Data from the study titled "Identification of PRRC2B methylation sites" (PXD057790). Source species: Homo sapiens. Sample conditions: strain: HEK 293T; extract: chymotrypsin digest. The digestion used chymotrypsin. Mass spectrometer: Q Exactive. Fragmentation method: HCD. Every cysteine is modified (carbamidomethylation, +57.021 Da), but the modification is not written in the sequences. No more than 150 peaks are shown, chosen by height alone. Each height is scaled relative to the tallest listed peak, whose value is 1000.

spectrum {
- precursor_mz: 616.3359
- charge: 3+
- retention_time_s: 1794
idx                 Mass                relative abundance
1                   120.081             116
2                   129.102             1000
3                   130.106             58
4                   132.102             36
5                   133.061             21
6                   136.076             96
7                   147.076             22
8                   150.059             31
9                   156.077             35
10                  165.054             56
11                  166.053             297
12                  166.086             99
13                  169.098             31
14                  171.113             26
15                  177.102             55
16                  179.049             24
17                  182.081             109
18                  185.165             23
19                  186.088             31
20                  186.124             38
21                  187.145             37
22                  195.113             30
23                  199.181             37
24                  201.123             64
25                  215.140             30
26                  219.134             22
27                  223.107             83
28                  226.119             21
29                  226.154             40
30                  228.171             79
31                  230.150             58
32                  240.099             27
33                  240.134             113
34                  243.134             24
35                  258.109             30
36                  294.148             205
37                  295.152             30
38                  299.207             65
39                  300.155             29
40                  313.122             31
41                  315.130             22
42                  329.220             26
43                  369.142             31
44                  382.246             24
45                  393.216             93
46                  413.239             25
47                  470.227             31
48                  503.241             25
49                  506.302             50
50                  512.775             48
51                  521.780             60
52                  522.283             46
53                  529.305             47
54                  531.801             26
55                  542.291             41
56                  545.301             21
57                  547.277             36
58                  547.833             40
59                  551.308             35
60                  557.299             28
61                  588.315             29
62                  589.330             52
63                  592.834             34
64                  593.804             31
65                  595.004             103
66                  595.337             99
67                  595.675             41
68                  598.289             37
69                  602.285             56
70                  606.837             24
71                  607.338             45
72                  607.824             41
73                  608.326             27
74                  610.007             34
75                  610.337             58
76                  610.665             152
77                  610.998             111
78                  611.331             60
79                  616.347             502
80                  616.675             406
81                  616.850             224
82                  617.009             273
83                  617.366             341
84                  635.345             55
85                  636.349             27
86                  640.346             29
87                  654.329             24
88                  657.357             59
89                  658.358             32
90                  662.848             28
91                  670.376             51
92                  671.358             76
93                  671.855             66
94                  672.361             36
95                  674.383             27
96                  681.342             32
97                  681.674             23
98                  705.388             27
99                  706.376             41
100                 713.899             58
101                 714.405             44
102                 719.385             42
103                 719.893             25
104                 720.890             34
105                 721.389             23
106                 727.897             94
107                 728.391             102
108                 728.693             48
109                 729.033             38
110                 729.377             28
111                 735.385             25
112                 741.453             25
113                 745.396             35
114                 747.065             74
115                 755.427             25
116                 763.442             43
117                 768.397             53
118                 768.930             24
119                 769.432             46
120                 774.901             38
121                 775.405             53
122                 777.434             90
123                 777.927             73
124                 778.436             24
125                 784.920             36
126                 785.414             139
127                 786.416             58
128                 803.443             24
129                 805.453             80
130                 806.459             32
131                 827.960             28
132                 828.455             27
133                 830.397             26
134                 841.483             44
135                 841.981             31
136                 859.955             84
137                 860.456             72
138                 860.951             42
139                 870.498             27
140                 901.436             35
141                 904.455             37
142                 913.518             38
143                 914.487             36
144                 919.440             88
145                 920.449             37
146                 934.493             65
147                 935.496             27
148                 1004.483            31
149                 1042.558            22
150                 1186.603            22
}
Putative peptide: KGITEQQKEGLEIVKM(+15.99)
Confidence: near certain
Molecular formula: C79H139N21O27S | Precursor mass error: -0.6 ppm | Cleavages seen: 13 of 15 | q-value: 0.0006 | Organism: Homo sapiens | Peptide ends: one end was not made by the enzyme
Peak annotations: 166.053: y1, 169.098: b2-NH3, 186.124: b2, 230.150: y2-CH4SO, 294.148: y2, 295.152: y2 13C, 299.207: b3, 300.155: internal EGL, 329.220: y3-CH4SO, 382.246: b4-H2O, 393.216: y3, 413.239: internal GLEI, 506.302: y4, 512.775: b9-H2O(2+), 521.780: b9(2+), 522.283: b9(2+) 13C, 529.305: b5, 531.801: y9(2+), 595.004: parent-CH4SO(3+), 595.337: parent-CH4SO(3+) 13C, 595.675: parent-CH4SO(3+) 13C2, 606.837: b11(2+), 610.337: parent-H2O(3+), 610.665: parent-NH3(3+), 610.998: parent-NH3(3+) 13C, 611.331: parent-NH3(3+) 13C2, 635.345: y5, 636.349: y5 13C, 657.357: b6, 658.358: b6 13C, 662.848: b12-NH3(2+), 671.358: b12(2+), 671.855: b12(2+) 13C, 672.361: b12(2+) 13C2, 719.385: b13-NH3(2+), 727.897: b13(2+), 741.453: y7-CH4SO, 768.397: b7-NH3, 768.930: b14-NH3(2+), 774.901: y13(2+), 775.405: y13(2+) 13C, 777.434: b14(2+), 785.414: b7, 786.416: b7 13C, 805.453: y7, 806.459: y7 13C, 827.960: y15-CH4SO(2+), 828.455: y15-CH4SO(2+) 13C, 841.483: b15(2+), 841.981: b15(2+) 13C, 859.955: y15(2+), 860.456: y15(2+) 13C, 860.951: y15(2+) 13C2, 870.498: y8-CH4SO, 913.518: b8, 934.493: y8, 935.496: y8 13C, 1042.558: b9